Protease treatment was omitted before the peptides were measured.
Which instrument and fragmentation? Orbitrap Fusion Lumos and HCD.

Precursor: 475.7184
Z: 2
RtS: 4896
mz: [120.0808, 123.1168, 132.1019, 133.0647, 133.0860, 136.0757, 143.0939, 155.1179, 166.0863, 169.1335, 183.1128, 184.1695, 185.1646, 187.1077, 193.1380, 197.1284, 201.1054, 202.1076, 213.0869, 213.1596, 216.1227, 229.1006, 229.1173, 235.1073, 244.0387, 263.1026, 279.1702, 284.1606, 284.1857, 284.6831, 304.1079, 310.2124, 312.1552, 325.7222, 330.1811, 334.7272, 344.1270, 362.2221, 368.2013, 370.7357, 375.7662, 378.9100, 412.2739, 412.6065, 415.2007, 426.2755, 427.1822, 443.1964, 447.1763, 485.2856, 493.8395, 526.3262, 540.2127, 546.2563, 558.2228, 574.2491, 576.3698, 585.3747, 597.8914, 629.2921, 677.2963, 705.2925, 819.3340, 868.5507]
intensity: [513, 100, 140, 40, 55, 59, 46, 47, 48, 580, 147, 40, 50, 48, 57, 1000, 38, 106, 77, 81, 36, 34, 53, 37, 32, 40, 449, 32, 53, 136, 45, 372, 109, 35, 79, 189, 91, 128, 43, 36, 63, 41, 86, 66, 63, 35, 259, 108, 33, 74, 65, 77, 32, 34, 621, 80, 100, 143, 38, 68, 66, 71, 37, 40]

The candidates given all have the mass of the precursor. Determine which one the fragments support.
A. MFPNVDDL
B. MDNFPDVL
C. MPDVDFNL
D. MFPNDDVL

Best fit: C

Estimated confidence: confident
Fragment annotation:
120.0808: imm(F)
132.1019: y1
201.1054: a2
229.1006: b2
229.1173: y2-NH3
312.1552: int(PDV)
344.1270: b3
415.2007: a4
427.1822: int(PDVD)
443.1964: b4
540.2127: b5-H2O
558.2228: b5
574.2491: int(PDVDF)
677.2963: a6
705.2925: b6
819.3340: b7